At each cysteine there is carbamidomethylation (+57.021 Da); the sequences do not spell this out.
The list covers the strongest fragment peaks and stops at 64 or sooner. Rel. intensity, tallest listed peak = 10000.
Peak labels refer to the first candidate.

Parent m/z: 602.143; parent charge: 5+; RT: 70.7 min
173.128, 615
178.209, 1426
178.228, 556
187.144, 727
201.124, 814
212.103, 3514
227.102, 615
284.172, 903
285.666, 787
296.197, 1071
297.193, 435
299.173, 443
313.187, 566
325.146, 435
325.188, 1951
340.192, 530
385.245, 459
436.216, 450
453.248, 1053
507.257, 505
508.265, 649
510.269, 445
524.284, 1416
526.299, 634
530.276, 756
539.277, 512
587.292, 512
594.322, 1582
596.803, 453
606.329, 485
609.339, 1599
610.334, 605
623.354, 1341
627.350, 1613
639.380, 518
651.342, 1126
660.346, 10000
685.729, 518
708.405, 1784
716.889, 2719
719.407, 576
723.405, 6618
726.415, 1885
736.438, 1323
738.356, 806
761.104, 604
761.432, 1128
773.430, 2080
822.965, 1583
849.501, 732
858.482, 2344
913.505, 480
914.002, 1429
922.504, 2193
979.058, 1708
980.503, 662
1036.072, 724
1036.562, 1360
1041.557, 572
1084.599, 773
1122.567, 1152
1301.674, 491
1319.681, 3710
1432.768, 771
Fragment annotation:
- 284.172: y2+ +HK
- 508.265: y4+ +SH
- 738.356: y6+ +TE
- 980.503: y7+ +K[GG]
- 1319.681: y9+ +PK[GG]
- 660.346: y9++
- 1432.768: y10+ +L
- 716.889: y10++
- 773.430: y11++ +L
- 822.965: y12++ +V
- 858.482: y13++ +A
- 922.504: y14++ +Q
- 979.058: y15++ +I
- 1036.072: y16++ +N
- 1084.599: y17++ +P
- 723.405: y17+++
- 761.104: y18+++ +L
- 201.124: b2+ +VT
- 385.245: b4+ +IA
- 627.350: b7+ +QGG
- 726.415: b8+ +V
- 1301.674: y9-H2O+
- 651.342: y9-H2O++
- 913.505: y14-H2O++
- 914.002: y14-NH3++
- 296.197: b3-H2O+
- 609.339: b7-H2O+
- 708.405: b8-H2O+
- 173.128: a2+
- 212.103: PN internal
- 299.173: QAV internal
- 313.187: IAQ internal
- 325.188: LPN internal
- 453.248: PNIQ internal
- 524.284: PNIQA internal
- 623.354: PNIQAV internal
Top hit: VTIAQGGVLPNIQAVLLPK[GG]K[GG]TESHHK (prob. 85%)
Chemical formula: C133H224N40O39 | Matched intensity: 75% | Cleavages seen: 17 of 25 | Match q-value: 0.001 | Neutral mass: 3005.679 Da | Residues the ladder does not order: V1-T2, I3-A4, Q5-G7, P18-K19, T21-E22, S23-H24, H25-K26

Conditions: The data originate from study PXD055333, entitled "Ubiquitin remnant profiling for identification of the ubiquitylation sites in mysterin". Species: Homo sapiens. Protease: trypsin. Recorded with HCD fragmentation (instrument: Orbitrap Fusion Lumos).